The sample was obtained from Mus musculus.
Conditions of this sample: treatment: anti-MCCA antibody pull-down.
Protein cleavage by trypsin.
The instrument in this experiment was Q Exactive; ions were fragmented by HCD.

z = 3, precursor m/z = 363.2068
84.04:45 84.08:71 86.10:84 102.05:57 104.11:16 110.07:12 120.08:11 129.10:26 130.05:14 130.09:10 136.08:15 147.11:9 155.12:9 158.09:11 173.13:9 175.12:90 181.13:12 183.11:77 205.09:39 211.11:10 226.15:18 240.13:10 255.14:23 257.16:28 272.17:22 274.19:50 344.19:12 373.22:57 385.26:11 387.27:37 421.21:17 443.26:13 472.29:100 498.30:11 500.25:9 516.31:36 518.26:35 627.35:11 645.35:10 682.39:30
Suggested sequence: KQSVEEIVR (confidence 99%)
Mods: none
Calculated monoisotopic mass: 1086.6033 Da
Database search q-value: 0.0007
Source protein: Phosphoglucomutase-like protein 5 (Pgm5, Q8BZF8)
Residues: 411-419
Organism: Mus musculus
Observed mass: 1086.599 Da
Order not fixed by the main ion series: K1-Q2
Fragment matches:
175.12: y1
274.19: y2
387.27: y3
516.31: y4
645.35: y5
257.16: b2
344.19: b3
443.26: b4
158.09: y1-NH3
498.30: y4-H2O
627.35: y5-H2O
240.13: b2-NH3
120.08: b2-H2O^2+
84.04: imm(E-H2O)
84.08: imm(K-NH3)
86.10: imm(L/I)
102.05: imm(E)